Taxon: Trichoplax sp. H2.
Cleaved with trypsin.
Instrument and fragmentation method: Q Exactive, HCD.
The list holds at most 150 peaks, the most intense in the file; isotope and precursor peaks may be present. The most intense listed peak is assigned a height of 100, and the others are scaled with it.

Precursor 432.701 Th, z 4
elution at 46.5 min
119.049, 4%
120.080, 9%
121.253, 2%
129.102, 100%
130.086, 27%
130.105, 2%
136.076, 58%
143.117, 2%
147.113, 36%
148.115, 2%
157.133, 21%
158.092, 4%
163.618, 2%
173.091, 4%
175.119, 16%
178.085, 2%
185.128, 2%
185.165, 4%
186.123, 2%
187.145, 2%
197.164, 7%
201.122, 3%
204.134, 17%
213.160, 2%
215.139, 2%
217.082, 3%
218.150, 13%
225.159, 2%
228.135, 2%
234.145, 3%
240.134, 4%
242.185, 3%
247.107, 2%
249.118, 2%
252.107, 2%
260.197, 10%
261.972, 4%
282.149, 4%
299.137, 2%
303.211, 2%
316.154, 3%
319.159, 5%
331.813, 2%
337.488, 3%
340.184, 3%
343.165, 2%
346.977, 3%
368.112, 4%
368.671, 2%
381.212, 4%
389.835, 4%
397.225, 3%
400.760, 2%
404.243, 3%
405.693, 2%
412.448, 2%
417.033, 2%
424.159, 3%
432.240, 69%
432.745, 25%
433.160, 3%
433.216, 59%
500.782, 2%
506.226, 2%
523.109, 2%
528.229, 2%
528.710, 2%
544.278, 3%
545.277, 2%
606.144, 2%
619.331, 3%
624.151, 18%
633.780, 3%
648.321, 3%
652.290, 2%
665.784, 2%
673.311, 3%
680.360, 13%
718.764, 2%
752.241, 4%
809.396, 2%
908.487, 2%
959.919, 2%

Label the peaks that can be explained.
[(129.102, "y1-H2O"), (130.086, "y1-NH3"), (130.105, "y1-H2O M+1"), (136.076, "immonium Y"), (147.113, "y1"), (148.115, "y1 M+1"), (201.122, "y2-NH3"), (218.150, "y2"), (225.159, "b2-NH3"), (242.185, "b2"), (340.184, "b3-NH3"), (381.212, "y3"), (405.693, "y6++"), (544.278, "y4"), (545.277, "y4 M+1"), (665.784, "b10-NH3++"), (673.311, "y5")]

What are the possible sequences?
KIDNHM[Oxidation]YHEYYAK
Confidence: secure, 99%

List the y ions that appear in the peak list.
y1, y2, y3, y4, y5 and y6.

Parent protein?
Ribosomal protein L19 (TRIADDRAFT_64417, B3SDH9, Trichoplax adhaerens), residues 114 to 126.

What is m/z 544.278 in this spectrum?
m/z 544.278 corresponds to y4, i.e. the last 4 residues (YYAK), charge 1+.

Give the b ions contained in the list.
b2.